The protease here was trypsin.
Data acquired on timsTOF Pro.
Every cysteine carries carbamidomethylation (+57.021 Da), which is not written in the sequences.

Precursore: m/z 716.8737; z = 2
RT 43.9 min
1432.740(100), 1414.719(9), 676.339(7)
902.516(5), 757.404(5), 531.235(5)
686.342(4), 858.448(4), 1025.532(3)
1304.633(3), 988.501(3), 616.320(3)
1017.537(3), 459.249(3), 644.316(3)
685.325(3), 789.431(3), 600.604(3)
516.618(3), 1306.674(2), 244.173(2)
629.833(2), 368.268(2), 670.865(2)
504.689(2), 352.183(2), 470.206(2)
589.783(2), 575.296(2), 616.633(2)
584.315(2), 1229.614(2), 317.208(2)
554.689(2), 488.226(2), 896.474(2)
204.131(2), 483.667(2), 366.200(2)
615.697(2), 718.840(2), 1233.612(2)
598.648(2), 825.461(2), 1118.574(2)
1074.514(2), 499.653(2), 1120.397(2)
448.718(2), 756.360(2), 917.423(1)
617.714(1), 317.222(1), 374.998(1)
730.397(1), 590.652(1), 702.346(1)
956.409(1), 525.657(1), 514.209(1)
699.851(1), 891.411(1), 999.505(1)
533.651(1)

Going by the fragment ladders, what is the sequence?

The precursor m/z of 716.8737 at charge 2+ translates to a neutral mass of 1431.733 Da.

y series, C-terminal end first, starting from the mass of water plus a proton (19.018):
y2 204.131: +185.113 = possibly G + K
y3 317.222: +113.091 = L/I
y5 575.296: +258.074 = a gap consistent with E + E
y6 676.339: +101.043 = T
y7 789.431: +113.092 = L/I
y8 902.516: +113.085 = L/I
y9 1017.537: +115.021 = D
y10 1118.574: +101.037 = T
y11 1233.612: +115.038 = D
y12 1304.633: +71.021 = A
Beyond the last y ion, up to the whole peptide (MH+): 128.11 = K

From the N-terminus, the b series, with one proton (1.007) as its origin:
b? 531.235: +530.228 = an unread stretch
b? 644.316: +113.081 = L/I
b? 757.404: +113.088 = L/I
b? 858.448: +101.044 = T
b? 1229.614: +371.166 = an unread stretch
From the last b ion to the whole peptide (MH+ - H2O): 185.12 = possibly G + K

Result: KADTDLLT[258.074]L[185.113], incomplete where a mass is shown. L is written for L/I.

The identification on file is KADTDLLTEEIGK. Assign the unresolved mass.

EE accounts for the 258.074 gap (calc. 258.085).
GK accounts for the 185.113 gap (calc. 185.116).
Peptide mass: 1431.746 Da (calculated).

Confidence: confident, 99%
Fragment assignments: 204.131 y(2); 317.222 y(3); 514.209 b(5)-NH3; 531.235 b(5); 575.296 y(5); 616.320 a(6); 644.316 b(6); 676.339 y(6); 757.404 b(7); 789.431 y(7); 858.448 b(8); 902.516 y(8); 1017.537 y(9); 1118.574 y(10); 1229.614 b(11); 1233.612 y(11); 1304.633 y(12); 1432.740 precursor